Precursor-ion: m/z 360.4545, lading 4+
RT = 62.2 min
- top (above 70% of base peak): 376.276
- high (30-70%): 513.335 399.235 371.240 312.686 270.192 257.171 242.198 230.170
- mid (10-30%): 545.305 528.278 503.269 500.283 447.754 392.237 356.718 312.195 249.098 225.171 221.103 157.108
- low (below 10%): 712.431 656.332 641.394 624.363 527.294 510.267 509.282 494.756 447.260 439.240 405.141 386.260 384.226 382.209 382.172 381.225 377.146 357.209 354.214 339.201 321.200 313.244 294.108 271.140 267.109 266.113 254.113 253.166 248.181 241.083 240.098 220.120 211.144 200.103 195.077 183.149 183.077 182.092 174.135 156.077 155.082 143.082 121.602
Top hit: RLEEQAAQHK(tmt)
Match probability: 99%
Formula: C58[13C]4H104N19[15N]O19; Precursor error: -0.2 ppm; Intensity explained: 70%; Protein: Plectin (PLEC, Q15149); Species: Homo sapiens
Assignments: {"376.276": "y1", "513.335": "y2", "257.171": "y2++", "399.235": "b3", "270.192": "b2", "312.686": "y3-NH3++", "242.198": "a2", "230.170": "whole tag", "371.240": "a3", "528.278": "b4", "447.754": "y6-NH3++", "392.237": "y5++", "500.283": "a4", "356.718": "y4++", "253.166": "b2-NH3", "624.363": "y3-NH3", "200.103": "int QA", "382.209": "b3-NH3", "321.200": "y3++", "271.140": "int QAA", "381.225": "b3-H2O", "712.431": "y4", "510.267": "b4-H2O", "641.394": "y3", "656.332": "b5", "143.082": "int AA"}

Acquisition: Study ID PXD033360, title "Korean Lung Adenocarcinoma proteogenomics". Source organism: Homo sapiens. Sample conditions: material: lung tissue; clinical group: never-smoker lung adenocarcinoma without EGFR or ALK alteration; extract: tryptic peptides, high-pH reversed-phase fraction, global proteome; fraction: 8. Digestion enzyme: trypsin. Mass spectrometer Q Exactive, fragmentation HCD.